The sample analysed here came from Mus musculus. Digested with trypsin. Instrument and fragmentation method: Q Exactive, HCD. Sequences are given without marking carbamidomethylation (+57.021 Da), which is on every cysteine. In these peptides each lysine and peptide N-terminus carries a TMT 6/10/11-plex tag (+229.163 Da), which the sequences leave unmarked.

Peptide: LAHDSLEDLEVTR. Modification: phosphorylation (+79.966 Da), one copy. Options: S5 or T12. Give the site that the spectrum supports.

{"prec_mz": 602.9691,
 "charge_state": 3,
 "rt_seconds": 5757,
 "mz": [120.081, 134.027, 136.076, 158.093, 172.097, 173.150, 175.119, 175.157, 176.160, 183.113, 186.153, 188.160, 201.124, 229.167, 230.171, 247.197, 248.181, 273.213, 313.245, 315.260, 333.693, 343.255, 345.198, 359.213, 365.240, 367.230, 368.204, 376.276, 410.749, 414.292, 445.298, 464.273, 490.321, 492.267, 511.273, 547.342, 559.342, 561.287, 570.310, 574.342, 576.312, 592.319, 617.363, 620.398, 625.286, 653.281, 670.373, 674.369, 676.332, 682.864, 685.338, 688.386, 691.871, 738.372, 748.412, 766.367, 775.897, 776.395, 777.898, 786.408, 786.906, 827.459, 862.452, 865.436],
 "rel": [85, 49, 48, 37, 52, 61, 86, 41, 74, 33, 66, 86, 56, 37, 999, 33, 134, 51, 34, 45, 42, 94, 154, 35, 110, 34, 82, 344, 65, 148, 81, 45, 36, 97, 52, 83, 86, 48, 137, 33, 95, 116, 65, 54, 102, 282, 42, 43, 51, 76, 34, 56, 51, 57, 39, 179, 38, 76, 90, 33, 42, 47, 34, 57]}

Localization to S5 is in line with y5+ at 617.363 and b11++ at 766.367; localization to T12 is not. The modified site is S5, giving LAHDS(+79.97)LEDLEVTR.

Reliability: 98%
Peak labels:
158.093	y1-NH3+
175.119	y1+
230.171	intact tag
315.260	a1+
333.693	b4++
343.255	b1+
368.204	b5-H3PO4++
414.292	b2+
570.310	parent-H3PO4+++
617.363	y5+
766.367	b11++